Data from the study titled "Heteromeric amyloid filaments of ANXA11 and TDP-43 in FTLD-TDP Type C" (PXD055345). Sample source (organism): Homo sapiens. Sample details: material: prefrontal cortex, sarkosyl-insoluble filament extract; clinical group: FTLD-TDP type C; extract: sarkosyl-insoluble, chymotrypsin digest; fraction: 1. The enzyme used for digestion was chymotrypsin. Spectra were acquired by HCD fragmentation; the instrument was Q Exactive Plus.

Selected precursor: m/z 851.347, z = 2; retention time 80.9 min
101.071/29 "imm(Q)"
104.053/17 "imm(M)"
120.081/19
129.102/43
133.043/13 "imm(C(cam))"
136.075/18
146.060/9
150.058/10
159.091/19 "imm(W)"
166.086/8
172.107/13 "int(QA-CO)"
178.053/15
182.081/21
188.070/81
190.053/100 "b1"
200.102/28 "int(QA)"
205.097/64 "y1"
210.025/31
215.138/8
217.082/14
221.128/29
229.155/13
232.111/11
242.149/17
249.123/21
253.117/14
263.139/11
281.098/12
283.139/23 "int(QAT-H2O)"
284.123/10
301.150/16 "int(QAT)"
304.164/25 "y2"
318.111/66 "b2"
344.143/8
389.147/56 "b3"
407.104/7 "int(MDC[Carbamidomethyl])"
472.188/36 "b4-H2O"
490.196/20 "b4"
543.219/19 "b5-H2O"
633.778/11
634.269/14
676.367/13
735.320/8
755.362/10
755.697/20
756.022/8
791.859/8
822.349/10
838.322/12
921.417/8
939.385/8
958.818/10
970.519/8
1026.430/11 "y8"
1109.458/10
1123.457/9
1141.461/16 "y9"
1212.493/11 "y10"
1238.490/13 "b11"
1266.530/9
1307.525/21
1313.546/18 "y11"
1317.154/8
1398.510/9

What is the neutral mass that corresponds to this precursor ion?
The value is 1700.679 Da, the product of (m/z − 1.00728) and 2.

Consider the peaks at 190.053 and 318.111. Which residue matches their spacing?
The peaks are 128.058 apart, matching glutamine (Q) with residue mass 128.059.

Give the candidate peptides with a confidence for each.
[Acetyl]-M[Oxidation]QATADSTKMDC[Carbamidomethyl]VW
Certainty: very high, 99%